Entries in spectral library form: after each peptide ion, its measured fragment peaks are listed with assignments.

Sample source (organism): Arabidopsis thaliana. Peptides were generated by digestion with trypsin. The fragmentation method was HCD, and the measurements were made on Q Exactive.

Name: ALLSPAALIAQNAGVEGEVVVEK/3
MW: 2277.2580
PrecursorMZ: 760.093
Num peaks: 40
157.1336 66 a2
169.0971 15 int PA
178.0536 39
185.1284 77 b2
200.1030 17 int AQ
201.1239 36 int LS
210.0252 50
240.1337 26 int PAA
258.1447 25 y2-H2O
276.1559 18 y2
286.1411 14 int GVE
298.2125 29 b3
314.1452 16 int AQN
316.1128 14 int EGE
325.2224 20
327.1652 14 int SPAA
353.2181 43 int PAAL
375.2260 37 y3
385.2453 21 b4
440.2504 25
466.3020 25 int PAALI
474.2924 36 y4
511.2948 15
537.3392 22 int PAALIA
553.3322 36 b6
573.3578 21 y5
613.3150 15
624.3729 51 b7
670.3422 15 y13-H2O++
737.4575 42 b8
850.4949 13
870.4450 19 y8-H2O
888.4654 100 y8
987.5353 13 y9
1044.5546 97 y10
1115.6021 21 y11
1116.5841 18
1229.6294 19 y12
1230.6520 18
1428.7316 25 y14
Match confidence: 0.99

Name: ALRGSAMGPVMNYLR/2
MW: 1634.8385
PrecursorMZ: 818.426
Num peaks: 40
129.1025 39
136.0756 51 immonium Y
157.1338 34 a2
169.1330 16
175.1191 72 y1
178.0530 49
210.0249 64
341.2302 37 b3
408.1388 29
503.9919 16
666.3685 17
674.8351 16 b13++
687.3588 25 b7
717.8522 29 y13-NH3++
744.3848 35 b8
797.4156 17
800.9030 17
801.4163 16
809.9180 40 precursor-NH3++
814.4029 17
850.8752 34
851.3899 16
892.4654 18 y7
912.5005 19
927.4942 17
928.4869 22
940.5001 31 b10
949.4857 56 y8
1071.5391 29 b11
1080.5258 35 y9
1085.4808 43
1114.5894 19
1135.6040 24
1151.5604 25 y10
1185.5891 32 b12
1295.6262 100 y12
1320.6458 23
1433.7495 35
1434.7151 32 y13-NH3
1461.7361 35 b14
Match confidence: 0.99

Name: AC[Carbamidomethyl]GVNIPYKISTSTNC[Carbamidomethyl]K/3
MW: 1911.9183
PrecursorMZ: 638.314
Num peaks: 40
136.0756 22 immonium Y
173.1287 17
178.0528 18
198.0874 22
200.1389 20
204.0794 22 a2
214.1184 12 int VN
215.0479 29
232.0743 29 b2
233.1271 13 int PY-CO
261.1242 20 int PY
262.1388 14
271.1393 62 int GVN
289.0966 23 b3
292.1649 12 int YK
307.1415 12 y2
317.1288 13 int C[Carbamidomethyl]GV
364.0219 24
364.0711 15
389.2169 20 int PYK
404.1619 10 y3-NH3
421.1884 12 y3
431.1739 12
502.3030 13 int IPYK
519.7635 13 y9++
609.2648 24 y5
621.1248 12
649.8228 64 y11++
710.3131 25 y6
714.2786 12
763.8840 10
797.3459 58 y7
799.3272 10
841.4266 51 y15++
910.4164 39 y8
911.4334 10
1038.5260 12 y9
1281.5961 14 y11-NH3
1298.6438 100 y11
1713.9701 11
Match confidence: 0.99